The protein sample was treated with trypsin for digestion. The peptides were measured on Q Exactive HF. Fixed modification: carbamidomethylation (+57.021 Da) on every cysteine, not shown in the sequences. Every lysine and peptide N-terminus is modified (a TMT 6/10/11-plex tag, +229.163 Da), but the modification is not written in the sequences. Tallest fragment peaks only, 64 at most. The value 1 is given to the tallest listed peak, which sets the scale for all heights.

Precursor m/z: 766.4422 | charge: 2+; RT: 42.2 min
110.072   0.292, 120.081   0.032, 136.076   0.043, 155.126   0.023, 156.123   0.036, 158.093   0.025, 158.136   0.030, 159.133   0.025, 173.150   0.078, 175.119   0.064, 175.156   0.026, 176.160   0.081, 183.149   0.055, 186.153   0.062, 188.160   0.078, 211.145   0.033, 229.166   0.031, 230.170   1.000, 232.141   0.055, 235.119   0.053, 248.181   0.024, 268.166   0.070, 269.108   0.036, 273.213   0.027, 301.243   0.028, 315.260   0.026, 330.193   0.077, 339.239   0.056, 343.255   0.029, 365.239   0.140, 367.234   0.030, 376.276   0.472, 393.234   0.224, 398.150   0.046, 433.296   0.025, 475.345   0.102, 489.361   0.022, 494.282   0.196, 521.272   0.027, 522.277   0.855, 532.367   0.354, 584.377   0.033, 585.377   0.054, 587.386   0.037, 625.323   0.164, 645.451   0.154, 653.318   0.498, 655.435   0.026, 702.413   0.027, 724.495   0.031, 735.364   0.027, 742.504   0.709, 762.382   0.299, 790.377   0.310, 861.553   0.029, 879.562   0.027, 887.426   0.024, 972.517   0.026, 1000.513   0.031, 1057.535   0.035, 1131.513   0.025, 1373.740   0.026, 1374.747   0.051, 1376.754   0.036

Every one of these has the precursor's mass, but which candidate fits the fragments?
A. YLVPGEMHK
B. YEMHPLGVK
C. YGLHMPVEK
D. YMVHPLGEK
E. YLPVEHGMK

YEMHPLGVK, candidate B. Match counts for b and y ions: 2 for A, 13 for B, 2 for C, 2 for D and 2 for E.

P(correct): 99%
Peak annotations: y(1) = 376.276, y(2) = 475.345, y(3) = 532.367, y(4) = 645.451, y(5) = 742.504, y(6) = 879.562, b(1) = 393.234, b(2) = 522.277, b(3) = 653.318, b(4) = 790.377, b(5) = 887.426, b(6) = 1000.513, b(7) = 1057.535, a(1) = 365.239, a(2) = 494.282, a(3) = 625.323, a(4) = 762.382, a(6) = 972.517, int(PL-CO) = 183.149, int(PL) = 211.145, int(HP) = 235.119, int(PLG) = 268.166, int(MH) = 269.108, int(PLGV) = 367.234, int(EMH) = 398.150, imm(H) = 110.072, imm(Y) = 136.076, intact tag = 230.170